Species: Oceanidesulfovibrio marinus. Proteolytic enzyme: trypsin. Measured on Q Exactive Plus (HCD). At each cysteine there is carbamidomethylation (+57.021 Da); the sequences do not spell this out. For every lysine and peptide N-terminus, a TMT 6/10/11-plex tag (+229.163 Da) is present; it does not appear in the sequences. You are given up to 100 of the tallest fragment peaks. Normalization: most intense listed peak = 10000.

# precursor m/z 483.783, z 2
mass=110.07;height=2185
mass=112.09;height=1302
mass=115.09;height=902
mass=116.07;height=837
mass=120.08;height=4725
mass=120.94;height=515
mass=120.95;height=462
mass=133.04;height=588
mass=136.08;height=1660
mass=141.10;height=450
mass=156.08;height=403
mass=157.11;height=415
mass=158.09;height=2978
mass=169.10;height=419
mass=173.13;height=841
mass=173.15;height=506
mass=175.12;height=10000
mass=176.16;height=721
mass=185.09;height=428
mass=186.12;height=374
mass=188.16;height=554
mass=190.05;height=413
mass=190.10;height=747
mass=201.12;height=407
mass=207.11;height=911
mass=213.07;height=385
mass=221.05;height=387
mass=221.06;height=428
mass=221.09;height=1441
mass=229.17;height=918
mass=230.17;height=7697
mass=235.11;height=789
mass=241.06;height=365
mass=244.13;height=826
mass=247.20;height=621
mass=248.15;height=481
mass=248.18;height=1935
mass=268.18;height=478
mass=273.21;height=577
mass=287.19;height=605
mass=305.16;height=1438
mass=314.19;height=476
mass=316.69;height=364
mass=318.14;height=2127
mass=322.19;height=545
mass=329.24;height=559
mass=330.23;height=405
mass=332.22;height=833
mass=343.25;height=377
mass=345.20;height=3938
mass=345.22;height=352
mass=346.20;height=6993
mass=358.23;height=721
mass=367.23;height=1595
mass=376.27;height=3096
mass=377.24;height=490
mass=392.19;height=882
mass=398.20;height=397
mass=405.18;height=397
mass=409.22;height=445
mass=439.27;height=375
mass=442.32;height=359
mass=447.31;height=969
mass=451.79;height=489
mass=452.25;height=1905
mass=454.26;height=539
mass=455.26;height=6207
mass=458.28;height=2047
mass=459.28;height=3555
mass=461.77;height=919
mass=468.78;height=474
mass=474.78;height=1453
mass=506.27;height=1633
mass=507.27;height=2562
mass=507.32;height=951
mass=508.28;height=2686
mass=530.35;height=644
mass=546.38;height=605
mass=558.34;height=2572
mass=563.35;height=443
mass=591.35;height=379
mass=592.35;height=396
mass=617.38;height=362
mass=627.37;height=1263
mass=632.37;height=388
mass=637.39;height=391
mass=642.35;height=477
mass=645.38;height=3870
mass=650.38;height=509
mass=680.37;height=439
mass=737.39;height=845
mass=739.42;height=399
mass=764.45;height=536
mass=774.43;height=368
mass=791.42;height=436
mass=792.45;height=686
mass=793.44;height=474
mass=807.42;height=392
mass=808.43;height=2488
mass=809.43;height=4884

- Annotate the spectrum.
  imm. R-NH3 112.09; imm. F 120.08; y1-H2O 157.11; y1-NH3 158.09; y1 175.12; whole tag 230.17; b1 287.19; y2-NH3 305.16; y2 322.19; a2 330.23; b2 358.23; y3-NH3 392.19; y3 409.22; b3 459.28; precursor-H2O++ 474.78; a4 530.35; b4 558.34; a5 617.38; b5-H2O 627.37; b5 645.38; y6 680.37; a6 764.45; b6-H2O 774.43; b6 792.45

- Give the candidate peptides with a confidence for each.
  GATVSFR
Reliability: 0.99